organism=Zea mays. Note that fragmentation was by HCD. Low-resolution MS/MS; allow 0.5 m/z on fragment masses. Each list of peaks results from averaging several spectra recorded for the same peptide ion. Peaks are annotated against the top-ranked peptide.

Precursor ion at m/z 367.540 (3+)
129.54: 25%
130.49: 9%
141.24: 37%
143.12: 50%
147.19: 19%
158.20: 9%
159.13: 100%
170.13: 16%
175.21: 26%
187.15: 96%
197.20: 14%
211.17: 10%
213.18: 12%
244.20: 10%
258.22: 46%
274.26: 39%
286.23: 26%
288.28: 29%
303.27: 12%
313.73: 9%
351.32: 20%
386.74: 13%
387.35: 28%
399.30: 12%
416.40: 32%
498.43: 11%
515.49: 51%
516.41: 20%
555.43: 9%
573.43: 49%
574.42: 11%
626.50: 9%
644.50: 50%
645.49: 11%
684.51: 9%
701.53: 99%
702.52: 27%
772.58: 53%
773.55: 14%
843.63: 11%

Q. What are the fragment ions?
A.
- 147.19: y_1
- 303.27: y_2
- 416.40: y_3
- 515.49: y_4
- 644.50: y_5
- 701.53: y_6
- 351.32: y_6(2+)
- 772.58: y_7
- 386.74: y_7(2+)
- 843.63: y_8
- 143.12: b_2
- 258.22: b_3
- 498.43: y_4-17
- 626.50: y_5-18
- 684.51: y_6-17
- 516.41: y_4 13C
- 645.49: y_5 13C
- 702.52: y_6 13C
- 773.55: y_7 13C

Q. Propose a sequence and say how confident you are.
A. AADAAGEVLRK
Chance of being right: 99%
Competing matches: none

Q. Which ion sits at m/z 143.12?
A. The peak at m/z 143.12 belongs to b_2, i.e. the first 2 residues (AA), charge 1+.

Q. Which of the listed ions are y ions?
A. y1, y2, y3, y4, y5, y6, y7 and y8.

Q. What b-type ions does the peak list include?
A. b2 and b3.